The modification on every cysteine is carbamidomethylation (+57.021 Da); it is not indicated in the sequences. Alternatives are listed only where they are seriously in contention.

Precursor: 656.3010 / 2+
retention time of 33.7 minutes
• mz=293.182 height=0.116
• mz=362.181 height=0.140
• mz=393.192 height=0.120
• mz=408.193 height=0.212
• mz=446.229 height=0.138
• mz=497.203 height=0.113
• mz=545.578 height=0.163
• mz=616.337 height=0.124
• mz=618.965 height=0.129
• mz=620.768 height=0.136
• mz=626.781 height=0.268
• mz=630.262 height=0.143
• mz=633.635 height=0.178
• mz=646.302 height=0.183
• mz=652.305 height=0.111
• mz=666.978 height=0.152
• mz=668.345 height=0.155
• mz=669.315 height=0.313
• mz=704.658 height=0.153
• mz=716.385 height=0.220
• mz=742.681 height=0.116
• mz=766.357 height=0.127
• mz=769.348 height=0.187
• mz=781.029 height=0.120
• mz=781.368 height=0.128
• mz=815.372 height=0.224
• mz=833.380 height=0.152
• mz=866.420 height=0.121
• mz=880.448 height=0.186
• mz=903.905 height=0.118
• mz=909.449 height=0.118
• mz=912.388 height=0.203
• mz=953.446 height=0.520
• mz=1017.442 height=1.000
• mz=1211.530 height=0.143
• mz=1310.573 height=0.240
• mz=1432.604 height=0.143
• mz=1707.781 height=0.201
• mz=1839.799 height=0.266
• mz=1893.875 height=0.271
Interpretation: FFSDFFQM(+15.99)AR (prob. 0.90)
Formula: C62H82N14O16S
Calculated monoisotopic mass: 1310.5754 Da
Error: +9.2 ppm
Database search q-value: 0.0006
Annotation: 393.192: y3 | 815.372: y6 | 408.193: y6++ | 1017.442: y8 | 497.203: b4 | 912.388: y7-H2O | 953.446: y8-CH4SO

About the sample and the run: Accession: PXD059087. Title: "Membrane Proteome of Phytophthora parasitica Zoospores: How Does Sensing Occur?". Organism: Phytophthora nicotianae. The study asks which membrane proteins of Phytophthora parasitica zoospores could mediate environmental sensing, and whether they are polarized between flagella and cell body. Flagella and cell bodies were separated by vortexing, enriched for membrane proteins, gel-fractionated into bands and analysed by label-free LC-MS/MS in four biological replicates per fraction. Sample conditions: material: zoospore flagella membrane fraction; time: zoospore stage; medium: V8 liquid medium, then 2% water agar for 7 days, zoospores released in water; extract: membrane-enriched (Mem-PER), SDS-PAGE gel band in-gel tryptic digest. Digestion of the proteins employed trypsin. The peptides were measured on timsTOF Pro.